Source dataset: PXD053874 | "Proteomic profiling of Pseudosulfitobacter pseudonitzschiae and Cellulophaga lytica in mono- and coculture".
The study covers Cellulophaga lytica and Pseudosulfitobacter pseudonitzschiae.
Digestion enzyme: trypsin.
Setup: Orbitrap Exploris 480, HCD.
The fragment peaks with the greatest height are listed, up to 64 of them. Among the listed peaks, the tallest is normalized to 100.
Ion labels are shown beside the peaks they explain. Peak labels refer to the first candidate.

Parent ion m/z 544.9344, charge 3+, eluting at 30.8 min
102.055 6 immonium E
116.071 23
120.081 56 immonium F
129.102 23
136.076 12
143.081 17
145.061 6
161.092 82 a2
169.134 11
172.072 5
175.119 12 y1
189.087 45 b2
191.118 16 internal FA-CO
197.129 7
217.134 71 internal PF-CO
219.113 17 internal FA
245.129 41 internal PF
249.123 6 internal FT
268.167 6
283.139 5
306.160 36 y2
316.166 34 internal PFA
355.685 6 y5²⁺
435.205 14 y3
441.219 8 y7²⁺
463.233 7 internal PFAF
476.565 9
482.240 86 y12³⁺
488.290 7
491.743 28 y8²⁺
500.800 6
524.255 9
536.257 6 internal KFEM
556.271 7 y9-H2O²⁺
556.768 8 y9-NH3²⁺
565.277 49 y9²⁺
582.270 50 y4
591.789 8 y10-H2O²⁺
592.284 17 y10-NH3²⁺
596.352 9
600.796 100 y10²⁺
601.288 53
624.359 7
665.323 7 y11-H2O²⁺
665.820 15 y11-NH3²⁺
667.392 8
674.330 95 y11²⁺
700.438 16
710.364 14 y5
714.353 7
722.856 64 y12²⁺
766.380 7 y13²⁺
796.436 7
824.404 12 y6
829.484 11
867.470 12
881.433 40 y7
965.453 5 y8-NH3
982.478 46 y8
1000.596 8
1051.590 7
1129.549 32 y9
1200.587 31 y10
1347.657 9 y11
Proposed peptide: TSPFAFTGNKFEMR
Probability correct: 0.99
Modified residues: none
Chemical formula: C74H109N19O21S
Species: Cellulophaga lytica
Neutral mass: 1631.781 Da
Order taken from the database: none
Apparently also in the isolation window: GNTNPVAIAEAGIAHAK (3+), giving 172.072 is b2, 596.352 is y6, 667.392 is y7, 796.436 is y8, 867.470 is y9, 1051.590 is y11